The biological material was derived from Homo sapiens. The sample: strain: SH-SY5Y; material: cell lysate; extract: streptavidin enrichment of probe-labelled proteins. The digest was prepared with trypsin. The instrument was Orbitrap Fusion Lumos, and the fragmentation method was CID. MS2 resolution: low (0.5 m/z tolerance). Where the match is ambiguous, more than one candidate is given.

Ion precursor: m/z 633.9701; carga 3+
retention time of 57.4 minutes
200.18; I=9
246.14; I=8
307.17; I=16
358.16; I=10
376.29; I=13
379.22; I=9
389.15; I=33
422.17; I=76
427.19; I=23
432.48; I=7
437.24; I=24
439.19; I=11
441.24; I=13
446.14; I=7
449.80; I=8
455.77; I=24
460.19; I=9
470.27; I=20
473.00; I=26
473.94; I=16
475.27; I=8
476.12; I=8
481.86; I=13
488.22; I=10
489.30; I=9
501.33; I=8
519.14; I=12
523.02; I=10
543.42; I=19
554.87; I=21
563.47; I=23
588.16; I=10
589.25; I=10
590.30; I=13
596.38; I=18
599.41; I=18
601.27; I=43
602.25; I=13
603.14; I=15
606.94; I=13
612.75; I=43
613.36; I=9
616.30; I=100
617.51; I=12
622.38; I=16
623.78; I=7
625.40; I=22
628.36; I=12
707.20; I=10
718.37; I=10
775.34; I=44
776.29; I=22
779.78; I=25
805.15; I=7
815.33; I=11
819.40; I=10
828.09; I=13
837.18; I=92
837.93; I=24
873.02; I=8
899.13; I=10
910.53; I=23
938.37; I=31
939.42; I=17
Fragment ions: {"837.18": "y12++", "775.34": "y7", "938.37": "y8", "563.47": "b7++", "776.29": "y7 M+1", "543.42": "y9++", "939.42": "y8 M+1", "603.14": "y5", "828.09": "b12++ or y12-H2O++", "481.86": "b6++", "815.33": "b5", "358.16": "y3-NH3", "488.22": "y4", "707.20": "b10++", "718.37": "y6", "200.18": "a2", "246.14": "y2"}
Candidate: NLDK(+229.16)DM(+15.99)YGDDLEAR
ID confidence: 99%
Modifications: a TMT 6/10/11-plex tag on K4 and oxidation on M6
Explained intensity: 29%
Bond coverage: 8 of 13
Protein: SNW domain-containing protein 1 (SNW1, Q13573)
Location: 453-466
Protein's organism: Homo sapiens
Observed mass: 1898.888 Da